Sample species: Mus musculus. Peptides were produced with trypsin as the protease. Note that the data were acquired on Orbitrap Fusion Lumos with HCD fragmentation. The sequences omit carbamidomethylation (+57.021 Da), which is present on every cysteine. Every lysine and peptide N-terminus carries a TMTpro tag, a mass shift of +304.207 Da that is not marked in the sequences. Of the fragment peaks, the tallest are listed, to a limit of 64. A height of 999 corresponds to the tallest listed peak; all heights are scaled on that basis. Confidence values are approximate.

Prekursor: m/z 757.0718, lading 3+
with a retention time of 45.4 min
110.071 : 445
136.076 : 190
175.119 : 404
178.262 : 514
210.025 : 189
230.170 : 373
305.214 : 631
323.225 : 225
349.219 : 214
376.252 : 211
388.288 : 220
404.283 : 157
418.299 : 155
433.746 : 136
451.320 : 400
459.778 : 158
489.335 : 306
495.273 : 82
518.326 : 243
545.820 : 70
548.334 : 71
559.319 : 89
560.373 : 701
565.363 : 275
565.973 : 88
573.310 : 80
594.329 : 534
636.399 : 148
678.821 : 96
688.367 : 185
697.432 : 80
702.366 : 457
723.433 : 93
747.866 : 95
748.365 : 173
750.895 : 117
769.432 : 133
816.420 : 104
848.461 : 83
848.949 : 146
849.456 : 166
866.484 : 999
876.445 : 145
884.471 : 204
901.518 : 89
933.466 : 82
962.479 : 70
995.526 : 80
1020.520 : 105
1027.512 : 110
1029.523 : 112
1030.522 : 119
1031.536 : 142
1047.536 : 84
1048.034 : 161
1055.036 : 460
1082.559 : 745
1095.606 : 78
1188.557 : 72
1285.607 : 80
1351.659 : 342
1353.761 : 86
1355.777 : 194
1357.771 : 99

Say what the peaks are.
y1 +R (175.119), y6 (573.310), y8 +PV (769.432), y9 +P (866.484), y9²⁺ (433.746), y10 +E (995.526), y11 +S (1082.559), y14 +PGD (1351.659), y17²⁺ +PFR (876.445), y18²⁺ +N (933.466), b1 +V (404.283), b2 +N (518.326), b5²⁺ +PFR (459.778), b8²⁺ +PGD (594.329), b10²⁺ +SE (702.366), b11²⁺ +P (750.895), b13²⁺ +PV (848.949), b14²⁺ +A (884.471), y9-NH3 (849.456), b5-NH3 (901.518), intact tag (305.214)

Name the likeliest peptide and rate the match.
{"VNPFRPGDSEPPVAAGAQR": "99%"}

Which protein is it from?
Zyxin (Zyx, Q62523), residues 36 to 54.

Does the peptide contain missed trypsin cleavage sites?
Missed sites: 0.